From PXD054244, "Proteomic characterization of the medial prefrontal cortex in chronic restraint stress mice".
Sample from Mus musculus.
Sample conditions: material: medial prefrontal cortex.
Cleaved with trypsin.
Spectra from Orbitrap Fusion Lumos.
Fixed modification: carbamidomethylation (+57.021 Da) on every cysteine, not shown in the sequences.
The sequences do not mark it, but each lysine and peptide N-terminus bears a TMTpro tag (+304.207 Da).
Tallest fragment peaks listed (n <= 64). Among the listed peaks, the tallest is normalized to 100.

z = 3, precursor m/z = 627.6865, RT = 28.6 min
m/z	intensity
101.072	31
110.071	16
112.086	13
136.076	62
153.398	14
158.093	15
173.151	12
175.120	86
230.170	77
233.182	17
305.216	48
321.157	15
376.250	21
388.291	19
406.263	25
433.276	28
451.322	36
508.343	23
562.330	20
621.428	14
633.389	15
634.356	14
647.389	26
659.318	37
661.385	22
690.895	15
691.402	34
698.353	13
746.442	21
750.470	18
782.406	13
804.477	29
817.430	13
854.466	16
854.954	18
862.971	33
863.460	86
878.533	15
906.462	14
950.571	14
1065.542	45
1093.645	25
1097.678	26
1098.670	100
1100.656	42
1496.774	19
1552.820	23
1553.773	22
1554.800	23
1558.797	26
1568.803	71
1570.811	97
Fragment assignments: y1 +R (175.120); y5 (659.318); b1 +Q (433.276); b3 +LD (661.385); b6(2+) +KEA (647.389); y1-17 (158.093); y2-17 (321.157); a3 (633.389); imm Q (101.072); imm R-17 (112.086); imm Y (136.076); whole tag (305.216)
Candidates, best first:
  QLDKEASYYR 0.99
Mods: only the fixed ones
Calculated mass: 1880.0289 Da
Explained intensity: 25%
Bonds covered: 5 of 9
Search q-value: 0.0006
Observed mass: 1880.038 Da
Stretches of unproven order: L2-D3, K4-E5, S7-Y9